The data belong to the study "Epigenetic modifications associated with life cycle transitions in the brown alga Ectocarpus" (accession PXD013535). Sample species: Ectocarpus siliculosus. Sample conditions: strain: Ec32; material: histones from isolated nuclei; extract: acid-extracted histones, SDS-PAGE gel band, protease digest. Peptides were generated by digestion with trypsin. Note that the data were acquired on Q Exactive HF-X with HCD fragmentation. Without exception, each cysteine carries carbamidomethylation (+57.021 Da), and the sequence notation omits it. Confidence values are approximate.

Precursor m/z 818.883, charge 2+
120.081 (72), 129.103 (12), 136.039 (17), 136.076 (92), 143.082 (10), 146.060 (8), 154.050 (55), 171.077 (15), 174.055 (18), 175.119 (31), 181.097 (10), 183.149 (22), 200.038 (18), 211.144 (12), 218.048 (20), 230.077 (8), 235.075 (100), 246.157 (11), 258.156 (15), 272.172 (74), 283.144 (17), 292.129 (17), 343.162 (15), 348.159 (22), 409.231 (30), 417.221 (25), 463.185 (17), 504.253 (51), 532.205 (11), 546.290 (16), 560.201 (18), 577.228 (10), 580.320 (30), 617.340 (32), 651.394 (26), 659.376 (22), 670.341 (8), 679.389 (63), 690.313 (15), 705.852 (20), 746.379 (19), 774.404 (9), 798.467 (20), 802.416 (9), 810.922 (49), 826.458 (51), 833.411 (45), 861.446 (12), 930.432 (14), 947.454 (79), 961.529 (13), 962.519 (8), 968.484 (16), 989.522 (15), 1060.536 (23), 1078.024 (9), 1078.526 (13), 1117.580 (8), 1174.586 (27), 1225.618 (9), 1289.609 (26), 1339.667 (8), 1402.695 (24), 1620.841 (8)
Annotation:
m/z 175.119: y1
m/z 246.157: y2
m/z 417.221: y4
m/z 504.253: y5
m/z 617.340: y6
m/z 746.379: y7
m/z 833.411: y8
m/z 947.454: y9
m/z 1060.536: y10
m/z 1174.586: y11
m/z 1289.609: y12
m/z 1402.695: y13
m/z 235.075: b2
m/z 348.159: b3
m/z 463.185: b4
m/z 577.228: b5
m/z 690.313: b6
m/z 930.432: y9-NH3
m/z 171.077: b2-CH4SO
m/z 560.201: b5-NH3
m/z 343.162: LDN internal
Rank 1: SM[Oxidation]LDNLNSELSGNAR [0.99]
Molecular formula: C64H109N21O27S | Matched intensity: 39% | Bonds covered: 12 of 14 | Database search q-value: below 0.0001 | Source protein: Annexin (Esi_0133_0048, D7FJE4) | Location: 154-168 | Order taken from the database: S1-M2, G12-N13